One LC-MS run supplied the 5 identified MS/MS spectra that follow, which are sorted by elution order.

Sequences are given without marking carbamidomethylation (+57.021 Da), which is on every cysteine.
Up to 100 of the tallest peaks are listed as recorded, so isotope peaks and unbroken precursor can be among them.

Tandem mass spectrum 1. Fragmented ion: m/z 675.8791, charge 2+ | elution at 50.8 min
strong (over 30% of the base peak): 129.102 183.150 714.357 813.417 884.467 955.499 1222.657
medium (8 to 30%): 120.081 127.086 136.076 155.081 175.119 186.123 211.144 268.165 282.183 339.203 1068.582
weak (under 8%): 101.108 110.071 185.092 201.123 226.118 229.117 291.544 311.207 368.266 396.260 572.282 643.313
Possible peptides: {"KGPIAAVAAFSYR": "99%"}
Formula: C63H99N17O16
Calculated monoisotopic mass: 1349.7456 Da
Source protein: 3,4-dihydroxyphenylacetate 2,3-dioxygenase (hpaD, A0ACD4B909)
Labelled peaks:
- y1 +R, 175.12
- y4 +FSY, 572.28
- y5 +A, 643.31
- y6 +A, 714.36
- y7 +V, 813.42
- y8 +A, 884.47
- y9 +A, 955.50
- y10 +I, 1068.58
- y12 +GP, 1222.66
- b2 +KG, 186.12
- b4 +PI, 396.26
- a1, 101.11
- a4, 368.27
- internal GP-CO, 127.09
- internal GP, 155.08
- internal PI-CO, 183.15
- internal PI, 211.14
- internal GPI, 268.17
- internal PIA, 282.18
- internal GPIA, 339.20
- F immonium, 120.08
- Y immonium, 136.08

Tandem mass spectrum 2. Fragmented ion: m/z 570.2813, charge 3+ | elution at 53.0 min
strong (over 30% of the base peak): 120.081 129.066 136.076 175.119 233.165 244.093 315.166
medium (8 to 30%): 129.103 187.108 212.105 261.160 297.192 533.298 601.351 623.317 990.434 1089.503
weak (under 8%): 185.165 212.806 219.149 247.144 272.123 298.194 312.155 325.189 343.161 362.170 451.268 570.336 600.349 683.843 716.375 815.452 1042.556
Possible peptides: {"AGDVFIVTEEDRMAR": "90%"}
Formula: C72H117N21O25S
Calculated monoisotopic mass: 1707.8250 Da
Source protein: Translation initiation factor IF-2 (infB, A0AAJ5SH03)
Labelled peaks:
- y1 +R, 175.12
- y4 +RMA, 533.30
- y11 2+, 683.84
- b2 +AG, 129.07
- b3 +D, 244.09
- b4 +V, 343.16
- y8-NH3, 990.43
- y9-NH3, 1089.50
- a4, 315.17
- internal VF-CO, 219.15
- internal FI-CO, 233.17
- internal VF, 247.14
- internal FI, 261.16
- internal GDV, 272.12
- internal DVF, 362.17
- F immonium, 120.08

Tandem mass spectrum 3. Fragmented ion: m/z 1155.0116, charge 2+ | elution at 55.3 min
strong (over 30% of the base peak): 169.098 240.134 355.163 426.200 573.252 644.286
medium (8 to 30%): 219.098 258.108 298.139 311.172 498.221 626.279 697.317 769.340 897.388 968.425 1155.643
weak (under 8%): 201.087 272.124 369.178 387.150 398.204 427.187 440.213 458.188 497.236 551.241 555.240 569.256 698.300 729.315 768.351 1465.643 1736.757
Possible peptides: {"AEAPAEEAPAAADAEAAEAPAADAE": "90%"}
Formula: C95H145N25O42
Calculated monoisotopic mass: 2307.9979 Da
Labelled peaks:
- y2 +AE, 219.10
- y6, 573.25
- y7 +A, 644.29
- b2 +AE, 201.09
- b3 +A, 272.12
- b4 +P, 369.18
- b5 +A, 440.21
- b6 +E, 569.26
- b7 +E, 698.30
- b8 +A, 769.34
- b16, 1465.64
- b19 +AEA, 1736.76
- y4-H2O, 387.15
- y5-H2O, 458.19
- y6-H2O, 555.24
- y7-H2O, 626.28
- y10-H2O, 897.39
- b6-H2O, 551.24
- internal AP, 169.10
- internal APA, 240.13
- internal AAD, 258.11
- internal EAP, 298.14
- internal APAA, 311.17
- internal PAAD, 355.16
- internal PAAAD, 426.20
- internal PAAADA, 497.24
- internal PAEEA, 498.22

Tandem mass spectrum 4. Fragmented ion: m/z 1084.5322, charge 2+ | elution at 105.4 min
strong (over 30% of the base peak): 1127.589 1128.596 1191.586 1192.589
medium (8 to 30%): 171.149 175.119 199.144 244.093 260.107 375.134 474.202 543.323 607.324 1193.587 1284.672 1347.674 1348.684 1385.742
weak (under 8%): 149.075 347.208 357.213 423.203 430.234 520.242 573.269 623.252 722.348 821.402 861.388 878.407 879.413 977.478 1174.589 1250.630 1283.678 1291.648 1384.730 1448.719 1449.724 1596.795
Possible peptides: {"VVMQDFTGVPCIVDLATM(+15.99)R": "99%"}
Formula: C93H154N24O29S3
Calculated monoisotopic mass: 2167.0476 Da
Labelled peaks:
- y1 +R, 175.12
- y3 +TM(+15.99), 423.20
- y5 +LA, 607.32
- y6 +D, 722.35
- y10, 1191.59
- y12 +GV, 1347.67
- y13 +T, 1448.72
- b2 +VV, 199.14
- b5 +MQD, 573.27
- b8 +FTG, 878.41
- b9 +V, 977.48
- y5-CH4SO, 543.32
- y10-CH4SO, 1127.59
- y12-CH4SO, 1283.68
- y13-CH4SO, 1384.73
- b8-NH3, 861.39
- a2, 171.15
- internal MQD, 375.13
- internal VMQD, 474.20
- b8 isotope, 879.41
- y10-CH4SO isotope, 1128.60
- y10 isotope, 1192.59
- y10 2nd isotope, 1193.59
- y13 isotope, 1449.72

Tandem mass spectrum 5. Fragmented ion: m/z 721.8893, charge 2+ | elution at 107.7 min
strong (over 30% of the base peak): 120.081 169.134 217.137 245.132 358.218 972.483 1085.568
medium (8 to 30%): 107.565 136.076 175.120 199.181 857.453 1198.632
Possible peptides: {"LMLLDTASLYFR": "90%"}
Formula: C67H107N15O18S
Calculated monoisotopic mass: 1441.7639 Da
Labelled peaks:
- y1 +R, 175.12
- y7, 857.45
- y8 +D, 972.48
- y9 +L, 1085.57
- y10 +L, 1198.63
- b2 +LM, 245.13
- b3 +L, 358.22
- a2, 217.14
- F immonium, 120.08
- Y immonium, 136.08

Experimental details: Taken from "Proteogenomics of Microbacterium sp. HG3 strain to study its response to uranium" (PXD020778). Species sampled: Microbacterium sp. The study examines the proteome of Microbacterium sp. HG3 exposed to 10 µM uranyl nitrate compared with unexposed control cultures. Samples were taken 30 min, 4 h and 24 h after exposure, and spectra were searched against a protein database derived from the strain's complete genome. Sample details: strain: HG3. The peptides come from proteins digested with trypsin. Note that the instrument was Q Exactive HF.